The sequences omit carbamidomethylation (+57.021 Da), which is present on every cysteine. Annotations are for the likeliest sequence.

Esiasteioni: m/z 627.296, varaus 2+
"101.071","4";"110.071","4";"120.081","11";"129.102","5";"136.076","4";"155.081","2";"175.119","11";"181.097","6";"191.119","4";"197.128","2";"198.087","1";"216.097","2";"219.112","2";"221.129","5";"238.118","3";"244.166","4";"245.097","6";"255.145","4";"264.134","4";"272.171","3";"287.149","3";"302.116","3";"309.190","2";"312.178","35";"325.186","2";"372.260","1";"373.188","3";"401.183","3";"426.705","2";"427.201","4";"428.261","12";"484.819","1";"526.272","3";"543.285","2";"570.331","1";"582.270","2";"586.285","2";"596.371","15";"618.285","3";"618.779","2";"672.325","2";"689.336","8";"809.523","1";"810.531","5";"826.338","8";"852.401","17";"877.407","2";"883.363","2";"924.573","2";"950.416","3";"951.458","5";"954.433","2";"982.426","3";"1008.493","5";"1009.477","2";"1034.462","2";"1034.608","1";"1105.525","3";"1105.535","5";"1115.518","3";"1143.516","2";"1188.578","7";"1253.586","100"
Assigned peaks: 120.081 is Imm-F; 136.076 is Imm-Y; 175.119 is y1; 255.145 is y2-NH3; 272.171 is y2; 287.149 is b2-NH3; 428.261 is y4; 526.272 is y5-NH3; 543.285 is y5; 582.270 is b4; 618.285 is parent-H2O++; 618.779 is parent-NH3++; 672.325 is y6; 826.338 is b6; 883.363 is b7; 950.416 is y8; 954.433 is a8; 982.426 is b8; 1253.586 is parent
ID: FRYDEDGVPR - 99%
Molecular formula: C55H80N16O18; Monoisotopic mass: 1252.5836 Da; Bond coverage: 7 of 9; Protein match: GB1/RHD3-type G domain-containing protein (SEY1, A0A8S8ZF01); Neutral mass: 1252.577 Da

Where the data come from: This sample is of Sordaria macrospora origin. Conditions of this sample: material: mycelium; medium: biomalt maize medium (BMM), liquid; time: 3 days growth; extract: anti-TagRFP-T pulldown, in-gel tryptic digest. Protease used: trypsin. Measurements were performed with Q Exactive HF as the instrument. Fragments with a clear isotope pattern were recalculated as singly charged ions.